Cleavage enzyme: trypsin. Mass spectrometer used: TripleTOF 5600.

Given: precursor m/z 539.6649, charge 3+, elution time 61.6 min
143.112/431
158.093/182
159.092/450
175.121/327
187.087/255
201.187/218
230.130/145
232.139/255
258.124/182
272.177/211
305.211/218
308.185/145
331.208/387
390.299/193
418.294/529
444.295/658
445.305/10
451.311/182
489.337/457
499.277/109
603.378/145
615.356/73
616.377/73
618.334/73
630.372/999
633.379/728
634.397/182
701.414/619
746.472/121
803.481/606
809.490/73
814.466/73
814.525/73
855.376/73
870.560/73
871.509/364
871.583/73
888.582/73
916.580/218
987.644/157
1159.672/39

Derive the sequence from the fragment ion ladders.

Since the precursor at m/z 539.6649 has charge 3+, its neutral mass is 1615.973 Da.

In the y series, reading runs from the C-terminus and begins at water plus a proton (19.018):
y1 175.121: +156.103 = R
y2 232.139: +57.018 = G
y3 331.208: +99.069 = V
y4 444.295: +113.087 = L/I
y5 630.372: +186.077 = W
y6 701.414: +71.042 = A
y8 871.509: +170.095 = perhaps A + V, or G + L/I (order unknown)
Subtract the last y ion from the whole peptide (MH+): 745.47 = residues not identified by this step

b ions, from the N-terminus, starting at a proton (1.007):
b1 418.294: +417.287 = L/I with the terminal +304.21
b2 489.337: +71.043 = A
b4 633.379: +144.042 = perhaps G + S (order unknown)
b5 746.472: +113.093 = L/I
b6 803.481: +57.009 = G
b7 916.580: +113.099 = L/I

Putting the steps together: [iTRAQ8plex]-LA(144.042 Da)LGLAWLVGR. This is not a full sequence. L stands for leucine or isoleucine, which have the same mass.

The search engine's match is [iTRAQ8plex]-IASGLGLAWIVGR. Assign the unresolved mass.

Gap 144.042 -> SG (144.053)
The peptide's calculated mass is 1615.972 Da.

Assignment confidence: confident, 99%
What each peak is:
158.093 y(1)-NH3
159.092 imm(W)
175.121 y(1)
230.130 int(AW-CO)
232.139 y(2)
258.124 int(AW)
305.211 cleaved tag
331.208 y(3)
390.299 a(1)
418.294 b(1)
444.295 y(4)
489.337 b(2)
630.372 y(5)
633.379 b(4)
701.414 y(6)
746.472 b(5)
803.481 b(6)
871.509 y(8)
888.582 a(7)
916.580 b(7)